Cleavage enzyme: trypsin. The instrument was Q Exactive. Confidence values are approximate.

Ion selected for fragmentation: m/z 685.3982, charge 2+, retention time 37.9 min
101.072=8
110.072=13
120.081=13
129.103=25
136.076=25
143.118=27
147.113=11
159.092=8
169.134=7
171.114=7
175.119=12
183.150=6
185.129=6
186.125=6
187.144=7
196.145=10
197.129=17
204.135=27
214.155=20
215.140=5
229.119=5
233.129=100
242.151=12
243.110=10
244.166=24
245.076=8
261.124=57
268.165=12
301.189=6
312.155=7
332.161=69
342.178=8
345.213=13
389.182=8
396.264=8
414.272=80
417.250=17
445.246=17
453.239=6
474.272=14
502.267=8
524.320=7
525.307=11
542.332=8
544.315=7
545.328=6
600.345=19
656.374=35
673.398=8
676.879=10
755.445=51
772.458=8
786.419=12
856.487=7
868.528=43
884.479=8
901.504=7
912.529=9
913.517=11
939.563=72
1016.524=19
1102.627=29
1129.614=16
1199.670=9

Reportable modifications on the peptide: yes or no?
The answer is no.

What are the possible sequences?
GLPYAIVNQPLGK (99%)

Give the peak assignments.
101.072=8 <immonium Q>
110.072=13 <n/a>
120.081=13 <n/a>
129.103=25 <y1-H2O>
136.076=25 <immonium Y>
143.118=27 <a2>
147.113=11 <y1>
159.092=8 <n/a>
169.134=7 <n/a>
171.114=7 <b2>
175.119=12 <n/a>
183.150=6 <n/a>
185.129=6 <int(AI)>
186.125=6 <y2-H2O>
187.144=7 <n/a>
196.145=10 <n/a>
197.129=17 <n/a>
204.135=27 <y2>
214.155=20 <n/a>
215.140=5 <n/a>
229.119=5 <n/a>
233.129=100 <int(PY-CO)>
242.151=12 <n/a>
243.110=10 <int(NQ)>
244.166=24 <n/a>
245.076=8 <n/a>
261.124=57 <int(PY)>
268.165=12 <b3>
301.189=6 <n/a>
312.155=7 <n/a>
332.161=69 <int(PYA)>
342.178=8 <int(VNQ)>
345.213=13 <n/a>
389.182=8 <n/a>
396.264=8 <y4-H2O>
414.272=80 <y4>
417.250=17 <n/a>
445.246=17 <int(LPYA)>
453.239=6 <n/a>
474.272=14 <a5>
502.267=8 <b5>
524.320=7 <n/a>
525.307=11 <y5-NH3>
542.332=8 <y5>
544.315=7 <int(PYAIV)>
545.328=6 <n/a>
600.345=19 <y11++>
656.374=35 <y6>
673.398=8 <n/a>
676.879=10 <precursor-NH3++>
755.445=51 <y7>
772.458=8 <n/a>
786.419=12 <n/a>
856.487=7 <n/a>
868.528=43 <y8>
884.479=8 <n/a>
901.504=7 <n/a>
912.529=9 <n/a>
913.517=11 <n/a>
939.563=72 <y9>
1016.524=19 <n/a>
1102.627=29 <y10>
1129.614=16 <n/a>
1199.670=9 <y11>

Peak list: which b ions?
b2, b3 and b5.